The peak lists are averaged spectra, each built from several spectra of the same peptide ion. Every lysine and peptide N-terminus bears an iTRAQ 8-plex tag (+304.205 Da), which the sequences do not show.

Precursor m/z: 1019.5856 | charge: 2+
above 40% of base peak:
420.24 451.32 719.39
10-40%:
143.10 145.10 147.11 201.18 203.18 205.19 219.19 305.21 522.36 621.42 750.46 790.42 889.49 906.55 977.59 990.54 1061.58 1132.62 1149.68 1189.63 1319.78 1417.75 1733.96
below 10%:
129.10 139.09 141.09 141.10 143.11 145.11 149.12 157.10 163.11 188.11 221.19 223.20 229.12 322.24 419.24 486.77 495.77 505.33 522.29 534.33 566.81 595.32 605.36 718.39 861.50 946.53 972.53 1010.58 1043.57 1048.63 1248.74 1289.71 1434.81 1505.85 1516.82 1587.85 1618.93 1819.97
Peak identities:
451.32: y(1)
522.36: y(2)
621.42: y(3)
750.46: y(4)
906.55: y(6)
977.59: y(7)
1048.63: y(8)
1149.68: y(9)
1248.74: y(10)
1319.78: y(11)
1434.81: y(12)
1505.85: y(13)
1618.93: y(14)
420.24: b(1)
719.39: b(4)
790.42: b(5)
889.49: b(6)
990.54: b(7)
1061.58: b(8)
1132.62: b(9)
1189.63: b(10)
1417.75: b(12)
1516.82: b(13)
1587.85: b(14)
972.53: b(7)-H2O
1043.57: b(8)-H2O
505.33: a(2)
861.50: a(6)
1010.58: precursor-H2O 2+
129.10: int(GV-CO)
157.10: int(GV)
229.12: int(VE)
305.21: cleaved tag
Peptide: DIADAVTAAGVEVAK
Reliability: 99%
Chemical formula: C75[13C]14H152N22[15N]2O29; Theoretical neutral mass: 2037.1567 Da; Bond coverage: 14 of 14; Protein: Large ribosomal subunit protein bL9 (rplI, P0A7R1); Species: Escherichia coli; Order not shown by the fragments: none

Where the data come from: Organism: Escherichia coli. The method of fragmentation was HCD.